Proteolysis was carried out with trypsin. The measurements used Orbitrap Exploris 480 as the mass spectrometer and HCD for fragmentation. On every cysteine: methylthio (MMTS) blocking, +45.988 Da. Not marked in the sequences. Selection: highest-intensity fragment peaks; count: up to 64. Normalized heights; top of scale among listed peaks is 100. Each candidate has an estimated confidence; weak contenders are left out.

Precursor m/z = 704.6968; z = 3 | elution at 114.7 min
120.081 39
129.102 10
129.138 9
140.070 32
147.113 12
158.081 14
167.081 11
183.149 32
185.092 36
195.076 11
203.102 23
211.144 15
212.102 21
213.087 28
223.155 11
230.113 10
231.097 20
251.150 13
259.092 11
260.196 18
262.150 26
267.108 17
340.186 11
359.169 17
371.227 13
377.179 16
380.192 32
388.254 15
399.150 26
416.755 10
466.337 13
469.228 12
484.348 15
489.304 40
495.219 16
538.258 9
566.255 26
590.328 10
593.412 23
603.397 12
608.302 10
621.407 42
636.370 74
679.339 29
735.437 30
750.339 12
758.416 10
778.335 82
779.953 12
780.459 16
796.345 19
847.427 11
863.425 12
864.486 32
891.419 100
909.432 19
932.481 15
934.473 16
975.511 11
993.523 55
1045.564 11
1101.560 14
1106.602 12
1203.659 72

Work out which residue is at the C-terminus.
Lysine (K)

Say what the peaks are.
y1 +K = 147.113, y2 +L = 260.196, y3 +Q = 388.254, y4 +T = 489.304, y5 +F = 636.370, y6 +V = 735.437, y7 +E = 864.486, y8 +E = 993.523, y9 +I = 1106.602, y10 +P = 1203.659, b2 +ET = 231.097, b7 = 796.345, b8 +I = 909.432, y1-H2O = 129.102, y3-NH3 = 371.227, y8-H2O = 975.511, b2-H2O = 213.087, b4-H2O = 399.150, b7-H2O = 778.335, b8-H2O = 891.419, b10-H2O = 1101.560, a2 = 203.102, int(IP-CO) = 183.149, int(IP) = 211.144, int(TQ-H2O) = 212.102, int(HI-CO) = 223.155, int(TQ) = 230.113, int(HI) = 251.150, int(EE) = 259.092, int(EH) = 267.108, int(PIE) = 340.186, int(FTQ-H2O) = 359.169, int(FTQ) = 377.179, int(LEH) = 380.192, int(PIEE) = 469.228, int(DLEH) = 495.219, F immonium = 120.081

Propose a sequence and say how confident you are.
ETADLEHIPIEEVFTQLK
Match confidence: 0.99

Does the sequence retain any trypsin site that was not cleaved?
Missed cleavages: none.

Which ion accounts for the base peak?
Identity of m/z 891.419: b8-H2O - the first 8 residues (ETADLEHI), charge 1+ after loss of water.

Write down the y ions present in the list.
y1, y2, y3, y4, y5, y6, y7, y8, y9 and y10.